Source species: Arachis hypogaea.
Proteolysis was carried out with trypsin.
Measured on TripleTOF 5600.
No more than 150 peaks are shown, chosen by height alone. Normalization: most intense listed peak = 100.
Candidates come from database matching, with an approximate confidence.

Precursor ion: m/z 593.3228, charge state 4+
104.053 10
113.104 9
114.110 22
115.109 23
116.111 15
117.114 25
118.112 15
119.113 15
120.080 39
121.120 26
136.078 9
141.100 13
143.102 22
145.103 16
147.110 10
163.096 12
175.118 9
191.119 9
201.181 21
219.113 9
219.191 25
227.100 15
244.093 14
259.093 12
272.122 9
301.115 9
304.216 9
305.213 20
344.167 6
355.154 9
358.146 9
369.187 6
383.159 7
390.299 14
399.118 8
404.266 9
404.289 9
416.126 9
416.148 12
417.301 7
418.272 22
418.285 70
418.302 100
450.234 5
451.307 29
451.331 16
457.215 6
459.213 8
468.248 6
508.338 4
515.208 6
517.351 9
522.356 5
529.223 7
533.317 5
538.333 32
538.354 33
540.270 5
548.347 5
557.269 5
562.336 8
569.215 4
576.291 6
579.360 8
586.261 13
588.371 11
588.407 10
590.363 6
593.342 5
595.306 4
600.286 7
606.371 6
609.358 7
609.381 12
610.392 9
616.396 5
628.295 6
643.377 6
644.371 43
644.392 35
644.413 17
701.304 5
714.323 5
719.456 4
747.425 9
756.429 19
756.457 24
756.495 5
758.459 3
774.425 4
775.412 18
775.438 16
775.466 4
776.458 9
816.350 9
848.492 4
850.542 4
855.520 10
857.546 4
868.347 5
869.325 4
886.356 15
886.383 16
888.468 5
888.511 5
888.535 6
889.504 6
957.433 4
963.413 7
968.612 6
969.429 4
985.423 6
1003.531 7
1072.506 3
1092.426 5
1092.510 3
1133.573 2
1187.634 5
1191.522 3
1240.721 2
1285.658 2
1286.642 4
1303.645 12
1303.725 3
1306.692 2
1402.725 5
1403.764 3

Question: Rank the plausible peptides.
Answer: [+304.2054]-LPEMIDQGDVLVFASK[+304.2054] (0.99)

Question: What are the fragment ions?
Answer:
y2	538.354
y3	609.381
y4	756.457
y5	855.520
y6	968.612
b1	418.302
b3	644.392
b4	775.438
b5	888.511
b6	1003.531
b9	1303.645
b10	1402.725
b9-H2O	1285.658
b9-NH3	1286.642
a1	390.299
a3	616.396
int GDV	272.122
int DQG	301.115
int PEM	358.146
Imm-M	104.053
intact tag	305.213
reporter ion	113.104
reporter ion	114.110
reporter ion	115.109
reporter ion	116.111
reporter ion	117.114
reporter ion	118.112
reporter ion	119.113
reporter ion	121.120

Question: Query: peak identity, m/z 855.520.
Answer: The annotation at m/z 855.520 is y5, which stands for the last 5 residues (VFASK), charge 1+.

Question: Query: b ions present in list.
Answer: b1, b3, b4, b5, b6, b9 and b10.

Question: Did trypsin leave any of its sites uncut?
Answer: No.

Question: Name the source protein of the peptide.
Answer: RNA helicase (Ahy_A06g027130, A0A445CMR5), residues 471 to 486 (not unique: other genes encoding it, 1).